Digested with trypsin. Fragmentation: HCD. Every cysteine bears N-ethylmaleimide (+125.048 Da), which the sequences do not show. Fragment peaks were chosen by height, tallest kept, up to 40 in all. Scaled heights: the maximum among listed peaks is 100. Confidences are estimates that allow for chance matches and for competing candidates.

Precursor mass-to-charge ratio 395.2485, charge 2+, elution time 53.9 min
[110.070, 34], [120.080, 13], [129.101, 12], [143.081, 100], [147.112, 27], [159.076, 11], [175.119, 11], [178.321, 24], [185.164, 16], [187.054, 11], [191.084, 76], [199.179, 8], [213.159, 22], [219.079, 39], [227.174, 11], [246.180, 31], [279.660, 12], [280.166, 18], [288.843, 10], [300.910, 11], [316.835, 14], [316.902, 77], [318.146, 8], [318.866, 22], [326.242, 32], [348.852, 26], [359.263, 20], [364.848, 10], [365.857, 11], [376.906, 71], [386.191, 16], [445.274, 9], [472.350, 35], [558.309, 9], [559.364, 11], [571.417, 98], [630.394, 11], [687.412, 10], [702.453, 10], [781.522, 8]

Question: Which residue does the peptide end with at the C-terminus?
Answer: K, that is, lysine.

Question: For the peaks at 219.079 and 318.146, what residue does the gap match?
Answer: It works out to 99.067, which fits valine (V) (residue mass 99.068).

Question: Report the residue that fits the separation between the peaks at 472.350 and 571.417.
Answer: That is a gap of 99.067, so it matches valine (V) (residue mass 99.068).

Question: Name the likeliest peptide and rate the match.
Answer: SMVLLVK - 99%

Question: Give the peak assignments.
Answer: 129.10 (y1-H2O) | 147.11 (y1) | 191.08 (a2) | 219.08 (b2) | 246.18 (y2) | 318.15 (b3) | 326.24 (internal-VLL) | 359.26 (y3) | 472.35 (y4) | 571.42 (y5) | 702.45 (y6)

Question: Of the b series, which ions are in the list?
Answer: b2 and b3.

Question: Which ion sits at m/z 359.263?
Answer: That peak, m/z 359.263, is y3: the last 3 residues (LVK), charge 1+.

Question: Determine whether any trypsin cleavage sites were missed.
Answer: No.

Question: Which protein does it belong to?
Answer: polynucleotide adenylyltransferase (Rt10032_c11g4522, A0A511KKP5, Rhodotorula toruloides), residues 382 to 388 (not unique: other genes encoding it, 3).